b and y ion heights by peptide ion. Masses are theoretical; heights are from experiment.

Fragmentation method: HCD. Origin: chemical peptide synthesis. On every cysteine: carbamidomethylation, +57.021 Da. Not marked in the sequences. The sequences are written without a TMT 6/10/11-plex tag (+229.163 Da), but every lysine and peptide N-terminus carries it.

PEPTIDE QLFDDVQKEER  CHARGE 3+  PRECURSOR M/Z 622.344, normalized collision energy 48
120.081(5000)(Imm-F) 175.119(7900)(y1) 304.162(5200)(y2) 358.229(10000)(b1)
395.735(100)(y4^2) 433.204(600)(y3) 471.313(4299)(b2) 509.298(900)(y6^2)
566.812(300)(y7^2) 618.381(700)(b3) 733.408(1400)(b4) 848.435(2400)(b5)
947.504(200)(b6) 1017.589(300)(y6) 1075.562(200)(b7) 1132.616(200)(y7)
1247.643(100)(y8)

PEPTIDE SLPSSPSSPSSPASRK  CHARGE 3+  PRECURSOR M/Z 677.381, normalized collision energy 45
317.202(10000)(b1) 376.276(2500)(y1) 394.253(600)(y5^2) 430.286(6201)(b2)
437.769(300)(y6^2) 527.339(200)(b3) 529.811(1200)(y8^2) 532.377(200)(y2)
573.327(500)(y9^2) 614.371(2100)(b4) 616.843(200)(y10^2) 619.409(200)(y3)
665.370(1801)(y11^2) 690.446(200)(y4) 701.403(3301)(b5) 708.886(600)(y12^2)
752.402(400)(y13^2) 787.499(1300)(y5) 800.928(1000)(y14^2) 874.531(500)(y6)
885.488(600)(b7) 961.563(800)(y7) 1058.616(2700)(y8) 1145.648(700)(y9)
1156.605(200)(b10) 1232.680(800)(y10) 1329.732(1500)(y11) 1416.764(400)(y12)
1503.797(500)(y13) 1600.849(300)(y14)

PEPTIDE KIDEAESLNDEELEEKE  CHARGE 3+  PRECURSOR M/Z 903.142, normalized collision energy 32
294.218(441)(b1^2) 350.760(588)(b2^2) 408.273(8237)(b3^2) 472.794(3088)(b4^2)
505.318(3970)(y2) 508.313(2206)(b5^2) 572.834(7207)(b6^2) 587.428(1030)(b1)
616.350(10000)(b7^2) 634.361(4265)(y3) 672.892(2646)(b8^2) 700.512(294)(b2)
729.914(2942)(b9^2) 763.404(5146)(y4) 787.427(6177)(b10^2) 815.539(1323)(b3)
851.949(2942)(b11^2) 876.488(3823)(y5) 916.470(2942)(b12^2) 944.582(588)(b4)
973.012(735)(b13^2) 1005.530(2059)(y6) 1015.619(441)(b5) 1037.533(441)(b14^2)
1102.055(294)(b15^2) 1134.573(1617)(y7) 1144.661(1177)(b6) 1231.693(735)(b7)
1249.600(1177)(y8) 1344.777(294)(b8) 1363.643(1030)(y9) 1458.820(147)(b9)
1476.727(147)(y10) 1563.759(147)(y11)

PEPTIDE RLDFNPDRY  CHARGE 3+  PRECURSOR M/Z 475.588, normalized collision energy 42
182.081(400)(y1) 193.639(2000)(b1^2) 250.181(300)(b2^2) 275.635(400)(y4^2)
307.695(10000)(b3^2) 338.182(3101)(y2) 381.229(700)(b4^2) 386.271(600)(b1)
438.250(3701)(b5^2) 453.209(800)(y3) 486.777(600)(b6^2) 499.355(300)(b2)
544.290(2200)(b7^2) 550.262(3601)(y4) 614.382(900)(b3) 664.305(900)(y5)
761.451(800)(b4) 811.373(1400)(y6) 875.494(700)(b5) 926.400(300)(y7)
1039.484(200)(y8)

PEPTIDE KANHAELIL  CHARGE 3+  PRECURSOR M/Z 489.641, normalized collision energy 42
132.102(600)(y1) 245.186(300)(y2) 329.736(300)(b2^2) 386.758(7700)(b3^2)
455.287(10000)(b4^2) 490.806(4600)(b5^2) 555.327(5400)(b6^2) 587.428(100)(b1)
611.869(300)(b7^2) 772.508(500)(b3)